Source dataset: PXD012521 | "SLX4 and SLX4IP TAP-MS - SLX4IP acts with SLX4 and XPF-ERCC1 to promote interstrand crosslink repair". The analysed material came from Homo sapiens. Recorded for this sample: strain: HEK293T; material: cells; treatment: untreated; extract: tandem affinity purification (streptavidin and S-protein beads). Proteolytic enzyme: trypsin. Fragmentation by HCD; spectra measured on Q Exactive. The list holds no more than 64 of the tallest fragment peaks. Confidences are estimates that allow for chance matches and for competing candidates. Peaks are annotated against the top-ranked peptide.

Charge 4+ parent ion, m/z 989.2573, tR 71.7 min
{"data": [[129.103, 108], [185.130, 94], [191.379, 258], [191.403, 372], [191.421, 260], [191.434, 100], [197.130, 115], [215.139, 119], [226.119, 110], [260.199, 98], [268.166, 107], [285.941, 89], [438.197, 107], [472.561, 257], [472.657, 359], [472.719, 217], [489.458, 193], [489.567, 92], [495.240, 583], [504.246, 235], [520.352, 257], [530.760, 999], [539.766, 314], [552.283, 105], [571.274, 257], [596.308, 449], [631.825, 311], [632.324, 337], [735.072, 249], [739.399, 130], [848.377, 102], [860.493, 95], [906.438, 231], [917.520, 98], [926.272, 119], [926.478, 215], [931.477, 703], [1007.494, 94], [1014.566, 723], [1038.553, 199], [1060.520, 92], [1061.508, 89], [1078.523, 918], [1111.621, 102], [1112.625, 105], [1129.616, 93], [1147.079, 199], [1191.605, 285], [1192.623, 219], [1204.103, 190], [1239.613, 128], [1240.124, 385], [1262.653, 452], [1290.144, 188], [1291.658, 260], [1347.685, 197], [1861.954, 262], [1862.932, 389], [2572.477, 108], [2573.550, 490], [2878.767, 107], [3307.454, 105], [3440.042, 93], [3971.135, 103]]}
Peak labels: 129.103 y1-H2O | 185.130 int AL | 197.130 int IT-H2O | 215.139 int IT | 226.119 int PQ | 260.199 y2 | 495.240 b10-H2O^2 | 504.246 b10^2 | 520.352 y4 | 530.760 b11-H2O^2 | 539.766 b11^2 | 552.283 b5 | 571.274 int PESEK | 596.308 b12^2 | 631.825 b13^2 | 632.324 b13^2 M+1 | 860.493 y7 | 906.438 b9 | 917.520 y8 | 931.477 y16^2 | 1007.494 b10 | 1014.566 y9 | 1038.553 y18^2 | 1060.520 b11-H2O | 1061.508 b11-NH3 | 1078.523 b11 | 1191.605 b12 | 1204.103 y21^2 | 1239.613 y22^2 | 1262.653 b13 | 1290.144 y23^2 | 1291.658 y11 | 1861.954 y16
Interpretation: (pyro)-QSKPQPDAATALAITADSETLPESEKYNPGPQDFLLK
Estimated confidence: 90%
Modified residues: cyclisation to pyroglutamate on the N-terminus | Molecular formula: C175H273N43O61 | Error: +10.6 ppm | Matched intensity: 62% | Bonds covered: 17 of 36 | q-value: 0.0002 | Protein: DNA repair endonuclease XPF (ERCC4, Q92889) | Location: 818-854 | Organism: Homo sapiens